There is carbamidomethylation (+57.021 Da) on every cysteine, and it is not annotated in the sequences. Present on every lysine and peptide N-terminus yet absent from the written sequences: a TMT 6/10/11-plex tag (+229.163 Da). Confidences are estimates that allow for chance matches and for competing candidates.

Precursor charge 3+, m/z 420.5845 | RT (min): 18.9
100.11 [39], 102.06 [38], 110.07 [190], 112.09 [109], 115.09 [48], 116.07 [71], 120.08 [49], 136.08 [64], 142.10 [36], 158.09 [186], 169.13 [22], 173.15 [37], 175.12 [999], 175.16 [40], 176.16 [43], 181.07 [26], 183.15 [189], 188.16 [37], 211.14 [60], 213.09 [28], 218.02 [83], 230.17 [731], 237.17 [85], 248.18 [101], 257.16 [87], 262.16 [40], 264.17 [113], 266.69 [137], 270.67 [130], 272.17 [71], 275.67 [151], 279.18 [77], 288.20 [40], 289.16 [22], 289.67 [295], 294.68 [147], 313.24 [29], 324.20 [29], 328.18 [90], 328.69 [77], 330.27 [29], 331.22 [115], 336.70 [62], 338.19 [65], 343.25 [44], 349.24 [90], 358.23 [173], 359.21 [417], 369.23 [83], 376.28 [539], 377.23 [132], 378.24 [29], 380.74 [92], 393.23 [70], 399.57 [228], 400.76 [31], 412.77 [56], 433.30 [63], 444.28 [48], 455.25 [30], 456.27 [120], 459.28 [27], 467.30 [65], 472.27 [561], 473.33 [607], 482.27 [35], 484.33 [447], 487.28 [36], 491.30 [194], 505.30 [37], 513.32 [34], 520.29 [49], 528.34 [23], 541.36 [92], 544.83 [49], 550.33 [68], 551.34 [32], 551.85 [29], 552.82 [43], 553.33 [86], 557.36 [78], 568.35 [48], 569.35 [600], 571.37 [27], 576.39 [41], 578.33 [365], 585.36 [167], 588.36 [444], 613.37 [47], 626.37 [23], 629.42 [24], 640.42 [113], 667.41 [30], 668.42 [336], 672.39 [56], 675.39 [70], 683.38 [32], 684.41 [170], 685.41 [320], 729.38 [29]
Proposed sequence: QNISPDK [0.99]
Backbone bonds with an ion: 6 of 6
Residues whose order the peaks leave open: none
Annotated peaks:
230.17  whole tag
294.68  y3++
358.23  b1
376.28  y1
444.28  a2
455.25  b2-NH3
472.27  b2
491.30  y2
557.36  a3
585.36  b3
588.36  y3
672.39  b4
675.39  y4

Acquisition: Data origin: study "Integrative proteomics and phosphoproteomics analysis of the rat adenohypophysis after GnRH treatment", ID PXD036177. The sample originates from Rattus norvegicus. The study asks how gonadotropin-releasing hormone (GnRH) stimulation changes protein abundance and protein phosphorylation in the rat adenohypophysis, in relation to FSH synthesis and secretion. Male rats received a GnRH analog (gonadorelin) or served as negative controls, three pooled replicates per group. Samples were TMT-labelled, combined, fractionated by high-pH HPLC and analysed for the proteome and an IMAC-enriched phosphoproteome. Sample conditions: material: adenohypophysis; multiplexed conditions: negative control and GnRH (gonadorelin) treated. Enzyme used for proteolysis: trypsin. Instrument = Q Exactive HF; fragmentation = HCD.